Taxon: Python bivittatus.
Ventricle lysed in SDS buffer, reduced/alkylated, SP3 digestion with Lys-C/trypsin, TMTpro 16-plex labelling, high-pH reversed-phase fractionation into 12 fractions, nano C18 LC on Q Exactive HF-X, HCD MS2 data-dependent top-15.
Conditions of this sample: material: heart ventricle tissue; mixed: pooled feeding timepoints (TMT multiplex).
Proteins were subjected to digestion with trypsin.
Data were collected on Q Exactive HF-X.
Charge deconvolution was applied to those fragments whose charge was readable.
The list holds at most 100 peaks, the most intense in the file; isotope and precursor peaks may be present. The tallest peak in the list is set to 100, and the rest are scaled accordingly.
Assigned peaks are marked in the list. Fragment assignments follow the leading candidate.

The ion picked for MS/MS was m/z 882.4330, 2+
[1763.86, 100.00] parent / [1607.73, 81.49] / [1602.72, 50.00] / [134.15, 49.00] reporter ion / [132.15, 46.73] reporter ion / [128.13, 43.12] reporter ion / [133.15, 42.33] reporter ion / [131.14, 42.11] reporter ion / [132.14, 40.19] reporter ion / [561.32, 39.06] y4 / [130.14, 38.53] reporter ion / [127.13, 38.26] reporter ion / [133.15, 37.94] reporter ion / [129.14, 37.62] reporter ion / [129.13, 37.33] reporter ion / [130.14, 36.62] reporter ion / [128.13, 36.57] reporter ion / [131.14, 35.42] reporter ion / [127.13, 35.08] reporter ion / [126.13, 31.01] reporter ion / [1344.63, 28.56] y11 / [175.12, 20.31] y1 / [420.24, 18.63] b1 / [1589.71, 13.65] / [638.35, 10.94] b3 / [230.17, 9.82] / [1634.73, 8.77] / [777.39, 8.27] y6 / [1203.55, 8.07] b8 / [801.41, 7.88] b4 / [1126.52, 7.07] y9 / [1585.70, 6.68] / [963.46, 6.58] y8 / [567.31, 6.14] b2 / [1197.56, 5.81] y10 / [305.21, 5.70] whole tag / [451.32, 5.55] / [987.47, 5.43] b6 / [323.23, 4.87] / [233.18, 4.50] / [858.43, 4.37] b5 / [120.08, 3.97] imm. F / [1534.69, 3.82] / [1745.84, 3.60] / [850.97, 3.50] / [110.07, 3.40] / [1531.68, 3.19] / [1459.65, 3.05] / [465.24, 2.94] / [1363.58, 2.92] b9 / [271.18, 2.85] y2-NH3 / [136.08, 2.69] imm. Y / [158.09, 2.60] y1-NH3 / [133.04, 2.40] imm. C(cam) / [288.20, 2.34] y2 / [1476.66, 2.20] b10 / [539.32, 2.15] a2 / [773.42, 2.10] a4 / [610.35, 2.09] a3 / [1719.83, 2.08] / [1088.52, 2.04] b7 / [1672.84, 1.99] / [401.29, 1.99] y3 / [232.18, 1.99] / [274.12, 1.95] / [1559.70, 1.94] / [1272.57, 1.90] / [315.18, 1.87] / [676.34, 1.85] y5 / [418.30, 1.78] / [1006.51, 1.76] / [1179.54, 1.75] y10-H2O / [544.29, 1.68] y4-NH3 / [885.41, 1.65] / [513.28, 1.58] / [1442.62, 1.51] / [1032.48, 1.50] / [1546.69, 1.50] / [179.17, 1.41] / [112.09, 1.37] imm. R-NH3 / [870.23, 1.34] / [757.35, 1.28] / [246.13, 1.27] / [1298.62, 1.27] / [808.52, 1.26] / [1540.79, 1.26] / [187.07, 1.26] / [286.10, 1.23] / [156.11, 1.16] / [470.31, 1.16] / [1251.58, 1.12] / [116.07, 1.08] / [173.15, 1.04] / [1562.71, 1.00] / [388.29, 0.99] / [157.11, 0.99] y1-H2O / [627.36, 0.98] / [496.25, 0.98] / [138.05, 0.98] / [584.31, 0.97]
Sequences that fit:
1. (tmtpro)-DFAYGETDC(cam)LIR (near certain)
Monoisotopic mass: 1762.8521 Da
Share of listed intensity explained: 79%
Species: Python bivittatus
Precursor neutral mass: 1762.851 Da
Order not shown by the fragments: none